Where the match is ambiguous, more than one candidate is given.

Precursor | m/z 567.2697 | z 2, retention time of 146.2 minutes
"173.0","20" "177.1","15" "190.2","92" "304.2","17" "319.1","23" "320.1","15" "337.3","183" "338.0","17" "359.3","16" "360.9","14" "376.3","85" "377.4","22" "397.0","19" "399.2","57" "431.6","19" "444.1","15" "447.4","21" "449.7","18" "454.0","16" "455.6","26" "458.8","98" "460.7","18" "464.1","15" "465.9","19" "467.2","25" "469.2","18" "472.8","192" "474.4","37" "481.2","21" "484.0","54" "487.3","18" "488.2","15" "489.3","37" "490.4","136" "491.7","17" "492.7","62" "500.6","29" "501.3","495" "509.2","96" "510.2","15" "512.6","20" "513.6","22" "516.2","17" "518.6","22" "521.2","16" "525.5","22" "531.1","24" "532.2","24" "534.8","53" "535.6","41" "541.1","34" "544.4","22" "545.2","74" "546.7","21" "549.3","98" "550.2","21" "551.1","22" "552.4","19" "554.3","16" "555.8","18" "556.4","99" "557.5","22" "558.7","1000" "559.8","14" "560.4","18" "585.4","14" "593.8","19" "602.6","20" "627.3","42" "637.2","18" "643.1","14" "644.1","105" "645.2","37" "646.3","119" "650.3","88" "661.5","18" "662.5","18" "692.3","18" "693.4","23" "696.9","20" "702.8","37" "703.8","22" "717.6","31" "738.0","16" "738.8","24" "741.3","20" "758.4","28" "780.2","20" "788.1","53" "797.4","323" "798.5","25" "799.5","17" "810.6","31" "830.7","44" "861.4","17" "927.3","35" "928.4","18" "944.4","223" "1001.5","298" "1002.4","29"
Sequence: [+229.1629]-FLC[+57.0215]M[+15.9949]FGN - low; alternatively [+229.1629]-FIC[+57.0215]M[+15.9949]FGN - low
Neutral mass: 1132.525 Da
Annotation for the first candidate:
190.2,y2
319.1,y3-H2O
337.3,y3
467.2,y4-NH3
490.4,b2
558.7,p-H2O(2+)
644.1,y5
645.2,y5 13C
650.3,b3
797.4,b4
798.5,b4 13C
944.4,b5
1001.5,b6
1002.4,b6 13C

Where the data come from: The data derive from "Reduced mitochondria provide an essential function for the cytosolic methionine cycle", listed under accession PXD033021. Source species: Paratrimastix pyriformis. Sample details: material: cells; tmt channels: differential centrifugation subcellular fractions (LOPIT). The digest was prepared with trypsin. These are CID spectra acquired on Orbitrap Fusion. MS2 resolution: low (0.5 m/z tolerance).